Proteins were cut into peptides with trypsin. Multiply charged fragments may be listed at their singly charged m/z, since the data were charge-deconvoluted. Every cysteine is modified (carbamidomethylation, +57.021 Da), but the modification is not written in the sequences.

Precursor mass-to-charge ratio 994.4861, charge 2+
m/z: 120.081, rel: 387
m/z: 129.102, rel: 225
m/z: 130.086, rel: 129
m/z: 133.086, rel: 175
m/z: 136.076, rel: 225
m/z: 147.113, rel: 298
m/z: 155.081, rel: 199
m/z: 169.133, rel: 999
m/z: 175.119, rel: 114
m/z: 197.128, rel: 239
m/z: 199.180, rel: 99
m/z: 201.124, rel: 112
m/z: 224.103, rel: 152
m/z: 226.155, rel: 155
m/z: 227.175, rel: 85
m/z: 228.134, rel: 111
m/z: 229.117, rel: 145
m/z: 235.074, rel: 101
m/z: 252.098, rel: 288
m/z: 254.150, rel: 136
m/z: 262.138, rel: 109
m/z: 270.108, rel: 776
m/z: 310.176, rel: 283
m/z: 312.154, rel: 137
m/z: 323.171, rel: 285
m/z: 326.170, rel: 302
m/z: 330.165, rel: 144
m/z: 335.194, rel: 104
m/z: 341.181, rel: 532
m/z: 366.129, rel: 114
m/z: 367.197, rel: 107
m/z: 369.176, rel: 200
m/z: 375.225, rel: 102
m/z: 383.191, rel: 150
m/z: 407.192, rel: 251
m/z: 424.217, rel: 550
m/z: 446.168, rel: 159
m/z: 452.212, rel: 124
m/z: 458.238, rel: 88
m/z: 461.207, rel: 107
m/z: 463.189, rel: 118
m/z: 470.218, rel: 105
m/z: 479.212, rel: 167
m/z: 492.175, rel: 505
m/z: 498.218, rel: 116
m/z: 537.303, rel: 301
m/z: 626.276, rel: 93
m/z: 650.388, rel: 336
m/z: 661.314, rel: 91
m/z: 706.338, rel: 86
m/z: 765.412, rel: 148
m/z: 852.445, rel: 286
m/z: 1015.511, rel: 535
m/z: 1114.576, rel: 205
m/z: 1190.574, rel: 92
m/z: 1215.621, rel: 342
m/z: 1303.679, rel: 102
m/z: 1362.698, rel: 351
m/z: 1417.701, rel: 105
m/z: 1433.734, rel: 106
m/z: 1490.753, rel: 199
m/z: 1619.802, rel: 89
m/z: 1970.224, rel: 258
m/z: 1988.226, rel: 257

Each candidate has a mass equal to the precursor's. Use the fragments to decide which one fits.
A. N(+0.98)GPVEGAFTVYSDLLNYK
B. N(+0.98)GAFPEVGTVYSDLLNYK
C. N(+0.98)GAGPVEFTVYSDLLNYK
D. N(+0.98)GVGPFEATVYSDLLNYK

Answer A: N(+0.98)GPVEGAFTVYSDLLNYK. Tally of matched b and y ions: 18 for A, 10 for B, 12 for C and 10 for D.

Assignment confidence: 0.98
Interpreted peaks:
147.113 y(1)
310.176 y(2)
424.217 y(3)
537.303 y(4)
650.388 y(5)
765.412 y(6)
852.445 y(7)
1015.511 y(8)
1114.576 y(9)
1215.621 y(10)
1362.698 y(11)
1433.734 y(12)
1490.753 y(13)
1619.802 y(14)
270.108 b(3)
369.176 b(4)
498.218 b(5)
626.276 b(7)
129.102 y(1)-H2O
130.086 y(1)-NH3
407.192 y(3)-NH3
252.098 b(3)-H2O
341.181 a(4)
155.081 GP internal
169.133 PV-CO internal
197.128 PV internal
199.180 LL-CO internal
201.124 TV internal
227.175 LL internal
228.134 LN internal
229.117 VE internal
254.150 GPV internal
326.170 PVE internal
366.129 YSD internal
383.191 GPVE internal
479.212 YSDL internal
120.081 immonium F
136.076 immonium Y